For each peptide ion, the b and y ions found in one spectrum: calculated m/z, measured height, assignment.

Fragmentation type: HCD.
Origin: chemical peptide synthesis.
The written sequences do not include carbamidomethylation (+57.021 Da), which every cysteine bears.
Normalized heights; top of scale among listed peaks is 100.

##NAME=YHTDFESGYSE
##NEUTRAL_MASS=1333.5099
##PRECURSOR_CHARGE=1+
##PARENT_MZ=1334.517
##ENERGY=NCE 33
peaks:
pic 1171.454 intensité 5 [y10]
pic 1100.432 intensité 5 [b9]
pic 937.369 intensité 9 [b8]
pic 880.347 intensité 4 [b7]
pic 793.315 intensité 11 [b6]
pic 664.273 intensité 14 [b5]
pic 542.209 intensité 2 [y5]
pic 517.204 intensité 25 [b4]
pic 455.177 intensité 2 [y4]
pic 402.177 intensité 22 [b3]
pic 398.156 intensité 2 [y3]
pic 301.130 intensité 100 [b2]
pic 235.092 intensité 4 [y2]
$$$$

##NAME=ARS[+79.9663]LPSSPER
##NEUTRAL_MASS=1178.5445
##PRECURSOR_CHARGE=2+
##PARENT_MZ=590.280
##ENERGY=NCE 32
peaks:
pic 1005.440 intensité 11 [b9]
pic 952.414 intensité 7 [y8]
pic 785.415 intensité 38 [y7]
pic 779.345 intensité 4 [b7]
pic 692.313 intensité 2 [b6]
pic 672.331 intensité 100 [y6]
pic 575.278 intensité 7 [y5]
pic 554.761 intensité 3 [y9²⁺]
pic 508.228 intensité 2 [b4]
pic 488.246 intensité 8 [y4]
pic 401.214 intensité 14 [y3]
pic 395.144 intensité 17 [b3]
pic 336.669 intensité 4 [y6²⁺]
pic 304.162 intensité 1 [y2]
pic 228.146 intensité 20 [b2]
pic 175.119 intensité 41 [y1]
$$$$

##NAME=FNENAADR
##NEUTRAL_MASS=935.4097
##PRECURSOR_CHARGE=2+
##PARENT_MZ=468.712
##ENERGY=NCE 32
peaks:
pic 789.349 intensité 59 [y7]
pic 675.306 intensité 100 [y6]
pic 546.263 intensité 68 [y5]
pic 432.220 intensité 57 [y4]
pic 395.178 intensité 1 [y7²⁺]
pic 391.161 intensité 6 [b3]
pic 361.183 intensité 38 [y3]
pic 290.146 intensité 19 [y2]
pic 262.119 intensité 44 [b2]
pic 175.119 intensité 40 [y1]
$$$$

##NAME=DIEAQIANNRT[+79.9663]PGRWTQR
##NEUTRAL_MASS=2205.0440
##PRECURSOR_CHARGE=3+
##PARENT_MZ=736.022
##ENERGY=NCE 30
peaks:
pic 1306.579 intensité 5 [b11]
pic 989.474 intensité 15 [y16²⁺]
pic 924.953 intensité 17 [y15²⁺]
pic 900.480 intensité 2 [y7]
pic 889.434 intensité 14 [y14²⁺]
pic 825.405 intensité 8 [y13²⁺]
pic 808.881 intensité 4 [b14²⁺]
pic 768.863 intensité 20 [y12²⁺]
pic 733.344 intensité 5 [y11²⁺]
pic 676.323 intensité 4 [y10²⁺]
pic 670.341 intensité 3 [b6]
pic 590.305 intensité 4 [y4]
pic 557.257 intensité 4 [b5]
pic 450.744 intensité 100 [y7²⁺]
pic 429.198 intensité 9 [b4]
pic 358.161 intensité 14 [b3]
pic 229.118 intensité 18 [b2]
pic 175.119 intensité 8 [y1]
$$$$

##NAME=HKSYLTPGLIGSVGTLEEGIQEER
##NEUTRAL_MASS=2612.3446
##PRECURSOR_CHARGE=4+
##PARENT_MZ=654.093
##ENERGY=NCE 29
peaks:
pic 1260.607 intensité 5 [y11]
pic 1110.631 intensité 6 [b10]
pic 1102.537 intensité 7 [y9]
pic 997.547 intensité 9 [b9]
pic 989.453 intensité 52 [y8]
pic 970.510 intensité 13 [b19²⁺]
pic 942.489 intensité 6 [y18²⁺]
pic 941.999 intensité 3 [b18²⁺]
pic 884.462 intensité 2 [b8]
pic 877.478 intensité 13 [b17²⁺]
pic 860.411 intensité 56 [y7]
pic 812.956 intensité 8 [b16²⁺]
pic 756.414 intensité 37 [b15²⁺]
pic 731.368 intensité 100 [y6]
pic 730.388 intensité 35 [b6]
pic 705.891 intensité 20 [b14²⁺]
pic 677.380 intensité 12 [b13²⁺]
pic 674.347 intensité 23 [y5]
pic 647.342 intensité 3 [b19³⁺]
pic 629.341 intensité 13 [b5]
pic 627.846 intensité 24 [b12²⁺]
pic 585.321 intensité 2 [b17³⁺]
pic 584.330 intensité 12 [b11²⁺]
pic 561.263 intensité 71 [y4]
pic 555.819 intensité 13 [b10²⁺]
pic 551.772 intensité 2 [y9²⁺]
pic 516.257 intensité 2 [b4]
pic 504.612 intensité 3 [b15³⁺]
pic 499.277 intensité 27 [b9²⁺]
pic 495.230 intensité 2 [y8²⁺]
pic 470.930 intensité 5 [b14³⁺]
pic 442.735 intensité 5 [b8²⁺]
pic 433.204 intensité 30 [y3]
pic 430.709 intensité 5 [y7²⁺]
pic 418.900 intensité 2 [b12³⁺]
pic 414.224 intensité 5 [b7²⁺]
pic 366.188 intensité 3 [y6²⁺]
pic 365.698 intensité 5 [b6²⁺]
pic 337.677 intensité 5 [y5²⁺]
pic 315.174 intensité 2 [b5²⁺]
pic 304.162 intensité 20 [y2]
pic 281.135 intensité 7 [y4²⁺]
pic 266.161 intensité 3 [b2]
pic 177.100 intensité 2 [b3²⁺]
pic 175.119 intensité 17 [y1]
$$$$

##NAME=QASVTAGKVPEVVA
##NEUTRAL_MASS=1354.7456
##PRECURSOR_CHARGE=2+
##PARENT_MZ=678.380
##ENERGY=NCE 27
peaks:
pic 1167.637 intensité 35 [b12]
pic 1156.657 intensité 42 [y12]
pic 1069.625 intensité 20 [y11]
pic 1068.568 intensité 23 [b11]
pic 970.557 intensité 93 [y10]
pic 869.509 intensité 44 [y9]
pic 842.473 intensité 63 [b9]
pic 798.472 intensité 49 [y8]
pic 743.405 intensité 14 [b8]
pic 633.856 intensité 77 [b13²⁺]
pic 584.322 intensité 82 [b12²⁺]
pic 534.788 intensité 44 [b11²⁺]
pic 514.287 intensité 85 [y5]
pic 386.203 intensité 21 [b4]
pic 287.135 intensité 33 [b3]
pic 200.103 intensité 100 [b2]
pic 189.123 intensité 93 [y2]
$$$$

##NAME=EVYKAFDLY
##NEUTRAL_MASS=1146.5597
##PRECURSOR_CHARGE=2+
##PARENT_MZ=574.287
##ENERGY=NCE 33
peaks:
pic 919.456 intensité 23 [y7]
pic 853.409 intensité 19 [b7]
pic 756.393 intensité 8 [y6]
pic 738.382 intensité 20 [b6]
pic 591.314 intensité 8 [b5]
pic 295.165 intensité 14 [y2]
pic 229.118 intensité 17 [b2]
pic 182.081 intensité 100 [y1]
$$$$

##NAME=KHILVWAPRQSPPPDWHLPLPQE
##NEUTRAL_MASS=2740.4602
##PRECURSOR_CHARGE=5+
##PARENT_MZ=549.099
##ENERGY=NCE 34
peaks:
pic 1080.087 intensité 1 [b18²⁺]
pic 955.015 intensité 20 [b16²⁺]
pic 861.976 intensité 13 [b15²⁺]
pic 848.514 intensité 3 [b7]
pic 790.439 intensité 6 [b20³⁺]
pic 777.477 intensité 3 [b6]
pic 755.936 intensité 2 [b13²⁺]
pic 752.745 intensité 8 [b19³⁺]
pic 720.394 intensité 27 [b18³⁺]
pic 707.409 intensité 3 [b12²⁺]
pic 682.699 intensité 45 [b17³⁺]
pic 658.883 intensité 69 [b11²⁺]
pic 615.367 intensité 3 [b10²⁺]
pic 591.398 intensité 15 [b5]
pic 504.293 intensité 2 [b13³⁺]
pic 492.329 intensité 13 [b4]
pic 471.942 intensité 3 [b12³⁺]
pic 439.591 intensité 24 [b11³⁺]
pic 424.761 intensité 12 [b7²⁺]
pic 410.580 intensité 2 [b10³⁺]
pic 389.242 intensité 7 [b6²⁺]
pic 379.245 intensité 18 [b3]
pic 373.172 intensité 34 [y3]
pic 296.202 intensité 7 [b5²⁺]
pic 276.119 intensité 7 [y2]
pic 266.161 intensité 17 [b2]
pic 246.668 intensité 3 [b4²⁺]
pic 148.060 intensité 100 [y1]
pic 127.087 intensité 1 [b3³⁺]
$$$$

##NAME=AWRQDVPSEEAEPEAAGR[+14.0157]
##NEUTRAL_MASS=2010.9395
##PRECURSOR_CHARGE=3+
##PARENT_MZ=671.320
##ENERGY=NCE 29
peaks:
pic 1398.628 intensité 13 [b12]
pic 1269.586 intensité 3 [b11]
pic 1198.549 intensité 10 [b10]
pic 1159.523 intensité 3 [y11]
pic 1069.506 intensité 10 [b9]
pic 943.448 intensité 4 [y9]
pic 940.464 intensité 3 [b8]
pic 814.405 intensité 19 [y8]
pic 756.379 intensité 63 [b6]
pic 743.368 intensité 22 [y7]
pic 657.310 intensité 20 [b5]
pic 635.297 intensité 7 [b11²⁺]
pic 628.791 intensité 9 [y12²⁺]
pic 614.326 intensité 100 [y6]
pic 599.778 intensité 15 [b10²⁺]
pic 535.257 intensité 3 [b9²⁺]
pic 517.273 intensité 8 [y5]
pic 427.219 intensité 3 [b7²⁺]
pic 388.230 intensité 8 [y4]
pic 317.193 intensité 2 [y3]
pic 307.666 intensité 40 [y6²⁺]
pic 246.156 intensité 6 [y2]
pic 189.135 intensité 7 [y1]
$$$$

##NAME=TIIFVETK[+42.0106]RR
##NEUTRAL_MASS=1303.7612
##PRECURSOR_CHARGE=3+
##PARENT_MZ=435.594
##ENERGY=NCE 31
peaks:
pic 731.416 intensité 1 [y5]
pic 602.373 intensité 6 [y4]
pic 545.822 intensité 100 [y8²⁺]
pic 489.280 intensité 34 [y7²⁺]
pic 415.746 intensité 6 [y6²⁺]
pic 301.690 intensité 5 [y4²⁺]
pic 215.139 intensité 9 [b2]
pic 175.119 intensité 5 [y1]
$$$$

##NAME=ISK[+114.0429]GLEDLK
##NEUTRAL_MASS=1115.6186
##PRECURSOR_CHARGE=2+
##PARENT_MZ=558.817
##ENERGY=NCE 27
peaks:
pic 1003.542 intensité 76 [y8]
pic 970.520 intensité 14 [b8]
pic 916.510 intensité 43 [y7]
pic 857.436 intensité 39 [b7]
pic 742.409 intensité 8 [b6]
pic 674.372 intensité 75 [y6]
pic 617.350 intensité 8 [y5]
pic 613.367 intensité 6 [b5]
pic 504.266 intensité 15 [y4]
pic 502.275 intensité 100 [y8²⁺]
pic 500.283 intensité 5 [b4]
pic 458.759 intensité 50 [y7²⁺]
pic 443.261 intensité 22 [b3]
pic 375.224 intensité 10 [y3]
pic 260.197 intensité 61 [y2]
pic 201.123 intensité 21 [b2]
pic 147.113 intensité 25 [y1]
$$$$

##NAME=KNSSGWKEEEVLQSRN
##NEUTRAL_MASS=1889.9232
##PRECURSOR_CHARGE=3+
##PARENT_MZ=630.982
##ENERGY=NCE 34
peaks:
pic 1231.628 intensité 8 [y10]
pic 1175.533 intensité 5 [b10]
pic 1103.533 intensité 31 [y9]
pic 974.490 intensité 35 [y8]
pic 917.448 intensité 6 [b8]
pic 881.921 intensité 50 [y15²⁺]
pic 845.448 intensité 32 [y7]
pic 824.900 intensité 37 [y14²⁺]
pic 788.405 intensité 11 [b7]
pic 781.384 intensité 10 [y13²⁺]
pic 737.868 intensité 10 [y12²⁺]
pic 716.405 intensité 42 [y6]
pic 709.357 intensité 5 [y11²⁺]
pic 694.346 intensité 10 [b12²⁺]
pic 660.310 intensité 31 [b6]
pic 637.804 intensité 15 [b11²⁺]
pic 617.337 intensité 100 [y5]
pic 616.318 intensité 18 [y10²⁺]
pic 588.270 intensité 19 [b10²⁺]
pic 523.749 intensité 11 [b9²⁺]
pic 504.252 intensité 68 [y4]
pic 459.227 intensité 11 [b8²⁺]
pic 376.194 intensité 32 [y3]
pic 330.177 intensité 3 [b3]
pic 243.145 intensité 11 [b2]
pic 133.061 intensité 27 [y1]
$$$$

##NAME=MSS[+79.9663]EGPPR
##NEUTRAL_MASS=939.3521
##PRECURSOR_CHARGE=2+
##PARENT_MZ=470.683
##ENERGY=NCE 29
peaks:
pic 809.319 intensité 23 [y7]
pic 722.287 intensité 16 [y6]
pic 555.289 intensité 18 [y5]
pic 426.246 intensité 100 [y4]
pic 369.224 intensité 71 [y3]
pic 272.172 intensité 14 [y2]
pic 219.080 intensité 32 [b2]
pic 175.119 intensité 29 [y1]
$$$$

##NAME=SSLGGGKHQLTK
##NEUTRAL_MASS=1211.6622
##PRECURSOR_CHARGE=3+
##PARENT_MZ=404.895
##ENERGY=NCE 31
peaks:
pic 925.521 intensité 8 [y9]
pic 868.500 intensité 3 [y8]
pic 811.478 intensité 2 [y7]
pic 754.457 intensité 1 [y6]
pic 626.362 intensité 16 [y5]
pic 563.322 intensité 9 [y11²⁺]
pic 519.806 intensité 31 [y10²⁺]
pic 489.303 intensité 7 [y4]
pic 463.264 intensité 100 [y9²⁺]
pic 434.754 intensité 16 [y8²⁺]
pic 406.243 intensité 5 [y7²⁺]
pic 377.732 intensité 2 [y6²⁺]
pic 361.245 intensité 6 [y3]
pic 313.685 intensité 2 [y5²⁺]
pic 248.160 intensité 20 [y2]
pic 175.071 intensité 21 [b2]
pic 147.113 intensité 19 [y1]
$$$$